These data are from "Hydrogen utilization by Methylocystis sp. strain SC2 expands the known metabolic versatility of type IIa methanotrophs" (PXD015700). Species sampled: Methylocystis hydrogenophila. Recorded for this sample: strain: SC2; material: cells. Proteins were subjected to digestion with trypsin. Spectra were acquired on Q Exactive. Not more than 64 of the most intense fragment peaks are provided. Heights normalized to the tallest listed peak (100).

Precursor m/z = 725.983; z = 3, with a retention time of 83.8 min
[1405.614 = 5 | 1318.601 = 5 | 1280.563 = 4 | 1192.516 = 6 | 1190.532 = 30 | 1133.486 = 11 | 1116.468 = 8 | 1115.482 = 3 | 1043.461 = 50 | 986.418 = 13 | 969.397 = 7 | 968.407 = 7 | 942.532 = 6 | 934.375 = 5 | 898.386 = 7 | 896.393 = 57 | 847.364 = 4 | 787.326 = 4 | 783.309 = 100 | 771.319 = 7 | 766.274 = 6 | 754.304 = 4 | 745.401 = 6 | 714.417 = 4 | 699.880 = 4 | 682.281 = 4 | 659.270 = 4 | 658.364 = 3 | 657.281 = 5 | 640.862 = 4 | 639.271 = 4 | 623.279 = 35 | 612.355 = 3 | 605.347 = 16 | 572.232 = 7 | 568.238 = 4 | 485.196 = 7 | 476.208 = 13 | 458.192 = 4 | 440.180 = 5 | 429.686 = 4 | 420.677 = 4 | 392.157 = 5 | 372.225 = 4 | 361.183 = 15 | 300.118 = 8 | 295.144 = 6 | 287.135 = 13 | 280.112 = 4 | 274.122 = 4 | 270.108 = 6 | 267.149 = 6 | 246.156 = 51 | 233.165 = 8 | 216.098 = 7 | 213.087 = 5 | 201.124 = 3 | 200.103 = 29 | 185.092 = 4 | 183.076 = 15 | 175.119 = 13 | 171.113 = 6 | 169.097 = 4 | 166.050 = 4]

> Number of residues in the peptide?
Residues: 19.

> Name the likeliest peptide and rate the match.
AQSPDSANSQFFIC(+57.02)FDDAR (prob. 0.99)

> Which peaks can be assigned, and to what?
783.309 y6
896.393 y7
246.156 y2
1043.461 y8
623.279 y5
1190.532 y9
200.103 b2
361.183 y3
183.076 b2-NH3
476.208 y4
986.418 b10
175.119 y1
287.135 b3
1133.486 b11
300.118 int. SPD
1116.468 b11-NH3
572.232 int. PDSANS
485.196 int. PDSAN
969.397 b10-NH3
968.407 b10-H2O
216.098 int. QS
771.319 b8
295.144 int. FF
270.108 b3-NH3
267.149 int. FF-CO
392.157 y6++
657.281 b7
213.087 int. PD
1405.614 y11
568.238 b6-H2O
639.271 b7-H2O
1280.563 b12
274.122 int. IC(+57.02)
754.304 b8-NH3
185.092 int. SP
1115.482 b11-H2O

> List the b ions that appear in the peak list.
b2, b3, b7, b8, b10, b11 and b12.

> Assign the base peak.
That's y6 at m/z 783.309, in other words the last 6 residues (CFDDAR), charge 1+.